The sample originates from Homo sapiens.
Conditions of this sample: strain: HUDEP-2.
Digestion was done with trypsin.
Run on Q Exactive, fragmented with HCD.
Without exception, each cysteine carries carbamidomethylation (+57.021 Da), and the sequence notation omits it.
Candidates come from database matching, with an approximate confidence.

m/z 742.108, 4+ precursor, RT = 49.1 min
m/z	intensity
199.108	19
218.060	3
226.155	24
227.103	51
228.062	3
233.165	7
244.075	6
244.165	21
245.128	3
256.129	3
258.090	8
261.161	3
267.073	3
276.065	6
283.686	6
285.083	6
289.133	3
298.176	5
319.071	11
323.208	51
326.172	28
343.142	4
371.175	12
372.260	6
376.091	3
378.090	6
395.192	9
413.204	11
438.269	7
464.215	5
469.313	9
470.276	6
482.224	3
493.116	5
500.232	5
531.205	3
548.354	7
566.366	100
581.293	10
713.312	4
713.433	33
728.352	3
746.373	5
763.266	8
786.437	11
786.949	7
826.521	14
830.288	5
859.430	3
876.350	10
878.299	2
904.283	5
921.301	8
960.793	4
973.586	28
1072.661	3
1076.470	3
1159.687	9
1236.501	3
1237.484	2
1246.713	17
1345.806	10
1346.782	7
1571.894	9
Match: [+43.0058]-DCGCKPCICTVPEVSSVFIFPPKPK - 70%; alternatively DCGCK[+43.0058]PCICTVPEVSSVFIFPPKPK - 10%
Neutral mass: 2964.403 Da
Fragment assignments (first sequence): {"566.366": "y5", "227.103": "internal PE", "323.208": "internal PPK", "713.433": "y6", "326.172": "internal VPE", "973.586": "y8", "226.155": "y2-H2O", "244.165": "y2", "199.108": "internal PE-CO", "1246.713": "y11", "826.521": "y7", "371.175": "internal PCI", "786.437": "y14^2", "319.071": "b2", "413.204": "internal PEVS", "1345.806": "y12", "1571.894": "y14", "1159.687": "y10", "469.313": "y4", "258.090": "internal PC", "921.301": "b7", "233.165": "internal FI-CO", "470.276": "internal FPPK", "378.090": "internal CGC", "372.260": "y3", "283.686": "y5^2", "904.283": "b7-NH3", "298.176": "internal TVP", "500.232": "internal PEVSS", "531.205": "internal PCIC", "376.091": "b3", "289.133": "internal CK", "245.128": "internal FP", "261.161": "internal FI", "1072.661": "y9", "218.060": "internal CG"}